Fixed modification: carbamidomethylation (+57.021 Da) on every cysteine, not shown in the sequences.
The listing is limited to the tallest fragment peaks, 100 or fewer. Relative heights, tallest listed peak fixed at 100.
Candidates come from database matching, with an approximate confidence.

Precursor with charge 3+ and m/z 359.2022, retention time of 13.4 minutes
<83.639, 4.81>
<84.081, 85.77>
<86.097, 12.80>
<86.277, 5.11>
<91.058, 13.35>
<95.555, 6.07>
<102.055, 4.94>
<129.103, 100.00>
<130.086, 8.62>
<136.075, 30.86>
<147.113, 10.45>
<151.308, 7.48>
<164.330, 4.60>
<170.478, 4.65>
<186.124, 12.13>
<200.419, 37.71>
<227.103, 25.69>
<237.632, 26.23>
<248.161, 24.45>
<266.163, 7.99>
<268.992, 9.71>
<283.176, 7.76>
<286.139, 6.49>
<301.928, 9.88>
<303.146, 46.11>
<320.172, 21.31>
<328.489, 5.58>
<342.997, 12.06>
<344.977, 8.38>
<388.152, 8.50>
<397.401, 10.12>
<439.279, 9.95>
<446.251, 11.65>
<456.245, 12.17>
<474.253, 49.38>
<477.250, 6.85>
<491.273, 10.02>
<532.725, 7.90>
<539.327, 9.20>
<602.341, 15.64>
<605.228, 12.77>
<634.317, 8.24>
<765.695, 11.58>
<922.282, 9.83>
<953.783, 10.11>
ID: YRPGKPETK
Match confidence: 99%
Formula: C48H78N14O14
Calculated mass: 1074.5822 Da
Mass error: +2.4 ppm
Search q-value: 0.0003
Observed mass: 1074.585 Da
Peak identities: {"147.113": "y1", "248.161": "y2", "237.632": "y4^2", "320.172": "b2", "602.341": "b5", "129.103": "y1-H2O", "130.086": "y1-NH3", "456.245": "y4-H2O", "303.146": "b2-NH3", "283.176": "PGK internal", "439.279": "RPGK internal", "84.081": "immonium K-NH3", "102.055": "immonium E", "136.075": "immonium Y"}

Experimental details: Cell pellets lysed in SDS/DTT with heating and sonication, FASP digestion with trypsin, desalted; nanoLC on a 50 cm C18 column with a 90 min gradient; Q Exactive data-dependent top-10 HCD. Recorded for this sample: organism: Treponema phagedenis; material: cell pellet. Enzyme used for proteolysis: trypsin. The experiment used Q Exactive as its mass spectrometer.